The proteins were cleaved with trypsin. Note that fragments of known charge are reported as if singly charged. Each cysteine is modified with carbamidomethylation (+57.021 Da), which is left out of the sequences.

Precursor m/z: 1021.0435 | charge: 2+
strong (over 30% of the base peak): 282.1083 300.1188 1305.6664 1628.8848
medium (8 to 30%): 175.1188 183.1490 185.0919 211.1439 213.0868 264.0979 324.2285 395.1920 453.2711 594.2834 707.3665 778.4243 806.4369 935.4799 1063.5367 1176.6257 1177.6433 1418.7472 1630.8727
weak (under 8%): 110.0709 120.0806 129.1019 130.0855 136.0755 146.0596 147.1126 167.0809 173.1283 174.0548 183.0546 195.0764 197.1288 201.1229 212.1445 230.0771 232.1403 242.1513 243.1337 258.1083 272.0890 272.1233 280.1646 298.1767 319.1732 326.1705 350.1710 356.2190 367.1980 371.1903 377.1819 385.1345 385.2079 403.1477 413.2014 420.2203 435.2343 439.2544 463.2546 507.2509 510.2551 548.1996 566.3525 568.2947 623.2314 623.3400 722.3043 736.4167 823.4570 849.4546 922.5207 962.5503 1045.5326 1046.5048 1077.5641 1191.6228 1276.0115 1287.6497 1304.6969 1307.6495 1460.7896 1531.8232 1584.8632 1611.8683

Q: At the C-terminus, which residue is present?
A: The residue is arginine (R).

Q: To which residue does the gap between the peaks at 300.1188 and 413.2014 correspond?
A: The gap equals 113.0826 and corresponds to leucine or isoleucine (L/I), which has a residue mass of 113.0841.

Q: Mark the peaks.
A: int SL-CO at 173.1283 | y1 at 175.1188 | int LP-CO at 183.1490 | a2 at 185.0919 | b2-H2O at 195.0764 | int SL at 201.1229 | int LP at 211.1439 | b2 at 213.0868 | y2 at 232.1403 | int LQ at 242.1513 | int LE at 243.1337 | int QE at 258.1083 | a3 at 272.1233 | int PSL-H2O at 280.1646 | b3-H2O at 282.1083 | int PSL at 298.1767 | b3 at 300.1188 | y3 at 319.1732 | int LPL at 324.2285 | int LLE at 356.2190 | int ELQ at 371.1903 | a4 at 385.2079 | b4-H2O at 395.1920 | b4 at 413.2014 | y4 at 420.2203 | int PLLE at 453.2711 | y5 at 507.2509 | b5 at 510.2551 | int PLLEL at 566.3525 | y6 at 594.2834 | b6 at 623.3400 | y7 at 707.3665 | b7 at 736.4167 | y8 at 806.4369 | y9 at 935.4799 | y10-H2O at 1045.5326 | y10-NH3 at 1046.5048 | y10 at 1063.5367 | y11 at 1176.6257 | y12-H2O at 1287.6497 | y12 at 1305.6664 | y13 at 1418.7472 | y14 at 1531.8232 | y15-NH3 at 1611.8683 | y15 at 1628.8848

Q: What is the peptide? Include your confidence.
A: DPSLPLLELQEVLSSTSGR
Chance of being right: 0.99

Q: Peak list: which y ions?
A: y1, y2, y3, y4, y5, y6, y7, y8, y9, y10, y11, y12, y13, y14 and y15.